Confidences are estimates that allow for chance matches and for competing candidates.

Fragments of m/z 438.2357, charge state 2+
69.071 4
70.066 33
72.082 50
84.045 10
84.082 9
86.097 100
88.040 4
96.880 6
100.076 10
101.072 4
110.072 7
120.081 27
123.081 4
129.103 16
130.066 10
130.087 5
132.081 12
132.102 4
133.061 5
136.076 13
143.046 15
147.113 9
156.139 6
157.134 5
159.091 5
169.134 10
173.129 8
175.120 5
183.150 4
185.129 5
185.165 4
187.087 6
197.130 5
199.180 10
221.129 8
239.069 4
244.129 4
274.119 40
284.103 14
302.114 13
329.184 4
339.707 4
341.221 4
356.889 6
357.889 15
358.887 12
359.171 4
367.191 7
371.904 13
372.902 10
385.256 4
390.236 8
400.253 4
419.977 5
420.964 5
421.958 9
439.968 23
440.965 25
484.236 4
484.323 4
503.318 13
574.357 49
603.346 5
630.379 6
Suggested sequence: DWALSGVK
Est. probability: 98%
Alternatives: none
Modified residues: none; Molecular formula: C40H62N10O12; Theoretical neutral mass: 874.4549 Da; Backbone bonds with an ion: 4 of 7; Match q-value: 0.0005; Source protein: GPI transamidase component GAA1 (GAA1, P39012); Organism: Saccharomyces cerevisiae; Measured neutral mass: 874.457 Da; Residues whose order the peaks leave open: D1-W2, S5-V7
Assignments: 72.082: Imm-V | 84.082: Imm-K-NH3 | 86.097: Imm-L/I | 88.040: a1 | 129.103: y1-H2O | 130.087: y1-NH3 | 147.113: y1 | 157.134: AL-CO internal | 159.091: Imm-W | 185.129: AL internal | 244.129: SGV internal | 274.119: a2 | 284.103: b2-H2O | 302.114: b2 | 329.184: ALSG internal | 390.236: y4 | 503.318: y5 | 574.357: y6

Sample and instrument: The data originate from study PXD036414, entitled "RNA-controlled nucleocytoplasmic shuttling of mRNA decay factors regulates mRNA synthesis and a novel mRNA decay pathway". Taxonomy: Saccharomyces cerevisiae. Sample details: treatment: anti-FLAG pull-down (bait Xrn1-FLAG); extract: SDS-PAGE in-gel tryptic digest. The protein sample was treated with trypsin for digestion. Setup: Q Exactive, HCD.